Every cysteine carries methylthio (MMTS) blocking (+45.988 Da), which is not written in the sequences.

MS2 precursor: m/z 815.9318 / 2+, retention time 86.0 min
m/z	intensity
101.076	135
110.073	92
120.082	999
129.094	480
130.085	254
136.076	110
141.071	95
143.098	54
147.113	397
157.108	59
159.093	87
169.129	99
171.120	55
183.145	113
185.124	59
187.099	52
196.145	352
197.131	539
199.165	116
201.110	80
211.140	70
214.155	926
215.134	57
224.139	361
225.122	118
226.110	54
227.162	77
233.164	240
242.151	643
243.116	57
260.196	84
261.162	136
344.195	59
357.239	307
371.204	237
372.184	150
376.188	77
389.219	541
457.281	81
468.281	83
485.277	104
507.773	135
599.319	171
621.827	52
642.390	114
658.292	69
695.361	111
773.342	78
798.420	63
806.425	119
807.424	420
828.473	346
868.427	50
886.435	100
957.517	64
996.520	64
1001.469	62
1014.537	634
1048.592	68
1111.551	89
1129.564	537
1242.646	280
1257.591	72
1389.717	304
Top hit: QLFIDGEWREPLK (prob. 0.99)
Modifications: none | Formula: C76H115N19O21 | Calculated monoisotopic mass: 1629.8515 Da | Intensity explained: 68% | Cleavages seen: 9 of 12 | Neutral mass: 1629.849 Da | Residues whose order the peaks leave open: Q1-L2, R9-P11
Peak assignments: 120.082: imm(F), 130.085: y(1)-NH3, 147.113: y(1), 159.093: imm(W), 214.155: a(2), 224.139: b(2)-H2O, 225.122: b(2)-NH3, 233.164: internal-LF-CO, 242.151: b(2), 260.196: y(2), 261.162: internal-LF, 371.204: b(3)-H2O, 376.188: internal-FID, 389.219: b(3), 468.281: y(4)-H2O, 485.277: b(4)-NH3, 507.773: y(8) 2+, 599.319: b(5)-H2O, 621.827: y(10) 2+, 642.390: y(5), 695.361: y(11) 2+, 807.424: precursor-NH3 2+, 828.473: y(6), 957.517: y(7), 996.520: y(8)-H2O, 1014.537: y(8), 1111.551: y(9)-H2O, 1129.564: y(9), 1242.646: y(10), 1257.591: b(10)-NH3, 1389.717: y(11)

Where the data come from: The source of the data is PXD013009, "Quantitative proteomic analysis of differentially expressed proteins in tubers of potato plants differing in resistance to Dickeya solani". The sample was taken from Solanum tuberosum. The sample: material: tuber tissue. Protein digestion was performed with trypsin. Recorded on Q Exactive.